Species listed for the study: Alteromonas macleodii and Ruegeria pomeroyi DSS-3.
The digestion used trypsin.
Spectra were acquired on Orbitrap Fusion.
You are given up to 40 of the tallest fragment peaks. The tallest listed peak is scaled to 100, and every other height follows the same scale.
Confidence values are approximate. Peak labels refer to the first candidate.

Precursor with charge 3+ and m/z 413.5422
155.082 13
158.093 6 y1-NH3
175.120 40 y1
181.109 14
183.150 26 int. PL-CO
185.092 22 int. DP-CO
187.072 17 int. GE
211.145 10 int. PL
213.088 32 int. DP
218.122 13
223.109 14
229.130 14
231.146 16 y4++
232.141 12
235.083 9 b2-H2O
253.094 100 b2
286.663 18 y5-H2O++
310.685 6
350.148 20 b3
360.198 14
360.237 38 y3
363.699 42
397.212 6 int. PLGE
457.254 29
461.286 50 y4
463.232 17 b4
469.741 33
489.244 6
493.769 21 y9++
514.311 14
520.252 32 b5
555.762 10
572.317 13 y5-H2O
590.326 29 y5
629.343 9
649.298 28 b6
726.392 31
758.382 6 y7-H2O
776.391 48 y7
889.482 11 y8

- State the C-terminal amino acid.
  R, that is, arginine.

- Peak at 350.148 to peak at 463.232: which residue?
  Measured gap 113.084 versus residue mass 113.084: a match to leucine or isoleucine (L/I).

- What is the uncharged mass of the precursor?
  The calculation (m/z − 1.00728) × 3 returns 1237.605 Da.

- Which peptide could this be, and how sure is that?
  HDPLGEETGKR
Est. probability: 0.99
Other candidates: none close

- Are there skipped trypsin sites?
  1 (after K10).

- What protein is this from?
  Endonuclease/exonuclease/phosphatase family protein (SPO1109, Q5LUE5, Ruegeria pomeroyi), residues 111 to 121.

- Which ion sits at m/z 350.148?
  Ion: b3. m/z: 350.148. Corresponds to the first 3 residues (HDP), charge 1+.